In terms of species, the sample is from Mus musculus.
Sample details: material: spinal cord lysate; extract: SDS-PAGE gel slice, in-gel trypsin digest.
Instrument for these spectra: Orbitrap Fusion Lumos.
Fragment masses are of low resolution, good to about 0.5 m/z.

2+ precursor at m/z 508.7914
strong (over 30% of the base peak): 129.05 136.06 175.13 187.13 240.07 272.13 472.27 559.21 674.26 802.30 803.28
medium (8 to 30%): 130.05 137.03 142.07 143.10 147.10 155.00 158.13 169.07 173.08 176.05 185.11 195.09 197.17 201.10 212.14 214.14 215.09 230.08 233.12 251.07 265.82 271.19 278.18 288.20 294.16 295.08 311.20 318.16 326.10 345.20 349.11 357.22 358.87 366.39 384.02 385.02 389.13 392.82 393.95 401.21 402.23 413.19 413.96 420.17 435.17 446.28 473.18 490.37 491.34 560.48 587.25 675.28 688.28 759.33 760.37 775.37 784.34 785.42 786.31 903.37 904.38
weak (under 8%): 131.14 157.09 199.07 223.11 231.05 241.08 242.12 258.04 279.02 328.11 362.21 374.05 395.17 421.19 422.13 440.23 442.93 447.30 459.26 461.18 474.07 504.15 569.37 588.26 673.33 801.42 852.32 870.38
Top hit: [Acetyl]-SKAESALLR
Confidence in the match: tentative, 50%
Also possible: SK[Acetyl]AESALLR - tentative, 45%
Positional isomers that this scan does not fully resolve.
Precursor neutral mass: 1015.568 Da
Fragment matches for the first candidate: 175.13 [y1], 288.20 [y2], 401.21 [y3], 472.27 [y4], 559.21 [y5], 688.28 [y6], 759.33 [y7], 258.04 [b2], 157.09 [y1-H2O], 870.38 [y8-NH3], 240.07 [b2-H2O], 311.20 [b3-H2O], 440.23 [b4-H2O], 230.08 [a2], 473.18 [y4 isotope], 760.37 [y7 isotope]